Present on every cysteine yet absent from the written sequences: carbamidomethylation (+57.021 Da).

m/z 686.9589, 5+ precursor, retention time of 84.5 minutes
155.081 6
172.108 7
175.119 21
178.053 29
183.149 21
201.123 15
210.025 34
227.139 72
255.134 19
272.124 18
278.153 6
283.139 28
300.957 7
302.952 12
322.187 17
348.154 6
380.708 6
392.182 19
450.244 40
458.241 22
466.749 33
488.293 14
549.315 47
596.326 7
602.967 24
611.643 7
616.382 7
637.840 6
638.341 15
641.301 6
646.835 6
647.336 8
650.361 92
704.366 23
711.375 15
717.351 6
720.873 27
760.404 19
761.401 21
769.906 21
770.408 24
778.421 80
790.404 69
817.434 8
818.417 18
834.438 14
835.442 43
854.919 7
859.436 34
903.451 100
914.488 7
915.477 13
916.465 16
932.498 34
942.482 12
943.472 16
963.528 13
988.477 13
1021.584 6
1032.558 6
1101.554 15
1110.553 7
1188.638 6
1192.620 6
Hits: {"KVM[Oxidation]IKPYSPMTFVQTDKPIYNPGQTVQFR picked at isotope +1": "more likely than not, 80%", "KVM[Oxidation]IKPYSPMTFVQTDKPIYN[Deamidated]PGQTVQFR": "less likely, 5%"}
Source protein: Alpha-2-macroglobulin isoform X1 (LOC106612536, A0ABM3FAW8); Protein's organism: Salmo salar; Neutral mass: 3429.758 Da (M+1 peak)
Assigned peaks, taking the likeliest candidate: 175.119 -> y1, 322.187 -> y2, 450.244 -> y3, 549.315 -> y4, 650.361 -> y5, 778.421 -> y6, 835.442 -> y7, 932.498 -> y8, 466.749 -> y8²⁺, 488.293 -> b4, 616.382 -> b5, 963.528 -> b8, 596.326 -> b10²⁺, 646.835 -> b11²⁺, 769.906 -> b13²⁺, 1192.620 -> b20²⁺, 760.404 -> y6-H2O, 761.401 -> y6-NH3, 380.708 -> y6-H2O²⁺, 817.434 -> y7-H2O, 818.417 -> y7-NH3, 914.488 -> y8-H2O, 915.477 -> y8-NH3, 458.241 -> y8-NH3²⁺, 637.840 -> b11-H2O²⁺, 711.375 -> b12-H2O²⁺, 155.081 -> internal PG, 201.123 -> internal TV, 283.139 -> internal PGQ, 348.154 -> internal PYS, 638.341 -> b11-H2O²⁺ 13C, 647.336 -> b11²⁺ 13C, 770.408 -> b13²⁺ 13C

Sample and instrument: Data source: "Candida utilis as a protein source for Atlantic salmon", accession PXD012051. Sample species: Salmo salar. Atlantic salmon were fed a fishmeal control diet or diets with soybean meal and/or Candida utilis yeast to study distal intestine responses and plasma proteome changes. Plasma from four fish per diet (fishmeal, soybean meal, soybean meal plus 200 g/kg C. utilis, fishmeal plus 200 g/kg C. utilis) was sampled after 30 days of feeding and analysed by label-free proteomics. Conditions of this sample: material: blood plasma. The peptides result from digestion with trypsin. Instrument of acquisition: Q Exactive.